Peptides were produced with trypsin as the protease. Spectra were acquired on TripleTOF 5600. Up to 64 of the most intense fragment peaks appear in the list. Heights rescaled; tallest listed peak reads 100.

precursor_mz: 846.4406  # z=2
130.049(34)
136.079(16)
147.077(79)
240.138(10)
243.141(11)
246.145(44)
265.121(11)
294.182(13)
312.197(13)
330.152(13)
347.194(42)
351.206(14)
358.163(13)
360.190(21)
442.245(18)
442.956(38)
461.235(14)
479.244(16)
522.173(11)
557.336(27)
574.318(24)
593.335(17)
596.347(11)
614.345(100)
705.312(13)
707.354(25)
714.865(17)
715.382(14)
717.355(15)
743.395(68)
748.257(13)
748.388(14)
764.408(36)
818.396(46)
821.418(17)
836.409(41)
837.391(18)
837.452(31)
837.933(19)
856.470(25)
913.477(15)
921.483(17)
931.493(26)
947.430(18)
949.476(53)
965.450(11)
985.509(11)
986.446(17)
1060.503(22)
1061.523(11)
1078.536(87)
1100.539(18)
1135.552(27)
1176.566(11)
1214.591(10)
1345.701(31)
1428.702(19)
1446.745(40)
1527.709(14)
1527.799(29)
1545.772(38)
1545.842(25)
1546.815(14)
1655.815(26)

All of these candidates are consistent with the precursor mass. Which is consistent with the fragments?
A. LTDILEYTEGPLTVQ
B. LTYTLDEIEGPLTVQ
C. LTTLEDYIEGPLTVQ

B: LTYTLDEIEGPLTVQ. Match counts for b and y ions: 11 for A, 17 for B and 13 for C.

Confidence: almost certain
Fragment assignments: 130.049: y1-NH3, 147.077: y1, 246.145: y2, 265.121: internal TY, 347.194: y3, 358.163: internal LDE, 360.190: b3-H2O, 461.235: b4-H2O, 479.244: b4, 557.336: y5, 574.318: b5-H2O, 596.347: y6-H2O, 614.345: y6, 707.354: b6, 743.395: y7, 818.396: b7-H2O, 836.409: b7, 837.933: precursor-NH3(2+), 856.470: y8, 931.493: b8-H2O, 949.476: b8, 985.509: y9, 1060.503: b9-H2O, 1078.536: b9, 1100.539: y10, 1135.552: b10, 1214.591: b11-H2O, 1345.701: b12, 1428.702: b13-H2O, 1446.745: b13, 1527.799: b14-H2O